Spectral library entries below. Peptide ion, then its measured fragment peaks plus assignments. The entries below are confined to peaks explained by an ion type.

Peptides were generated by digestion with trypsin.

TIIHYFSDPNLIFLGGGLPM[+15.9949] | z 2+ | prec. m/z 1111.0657
110.071|12 "imm H"; 120.080|11 "imm F"; 166.053|9 "y(1)"; 197.128|3 "b(2)-18"; 199.109|7 "y(2)-64"; 228.135|10 "int. LGG";
263.107|100 "y(2)"; 325.187|3 "int. PNL"; 376.197|16 "y(3)"; 547.260|4 "y(6)"; 628.337|7 "b(5)"; 775.405|6 "b(6)";
977.476|25 "b(8)"; 1188.571|6 "b(10)"; 1301.658|28 "b(11)"; 1414.731|16 "b(12)"; 1845.955|6 "b(17)"
Probability: 85%
Close rivals: TIIHYFSDPNLIFLGGGLP[+15.9949]M (10%)

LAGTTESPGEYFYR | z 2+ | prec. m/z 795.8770
120.081|13 "imm F"; 136.076|10 "imm Y"; 284.124|5 "int. PGE"; 338.182|9 "y(2)"; 648.317|15 "y(4)"; 834.380|11 "y(6)";
931.432|100 "y(7)"; 1018.463|72 "y(8)"; 1147.501|44 "y(9)"; 1248.553|41 "y(10)"; 1349.599|8 "y(11)"; 1406.624|19 "y(12)"
Probability: 99%

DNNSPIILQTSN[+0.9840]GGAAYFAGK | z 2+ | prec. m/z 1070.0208
120.080|3 "imm F"; 129.102|27 "y(1)-18"; 136.076|3 "imm Y"; 183.149|11 "int. PI-28"; 186.123|3 "y(2)-18"; 202.082|6 "a(2)";
204.134|16 "y(2)"; 211.143|13 "int. PI"; 230.079|21 "b(2)"; 275.172|19 "y(3)"; 316.123|3 "a(3)"; 344.117|14 "b(3)";
403.160|3 "a(4)"; 422.240|27 "y(4)"; 431.152|38 "b(4)"; 437.311|6 "int. PIIL"; 510.190|9 "b(5)-18"; 528.204|10 "b(5)";
565.372|8 "int. PIILQ"; 585.304|22 "y(5)"; 624.262|18 "b(6)-17"; 641.288|20 "b(6)"; 656.339|19 "y(6)"; 726.380|9 "a(7)";
737.346|26 "b(7)-17"; 754.374|24 "b(7)"; 784.399|10 "y(8)"; 841.418|56 "y(9)"; 854.950|32 "y(17)^2"; 867.456|17 "b(8)";
956.447|37 "y(10)"; 1043.480|51 "y(11)"; 1144.528|77 "y(12)"; 1272.586|58 "y(13)"; 1385.669|100 "y(14)"; 1480.739|5 "y(15)-18";
1498.756|44 "y(15)"
Probability: 99%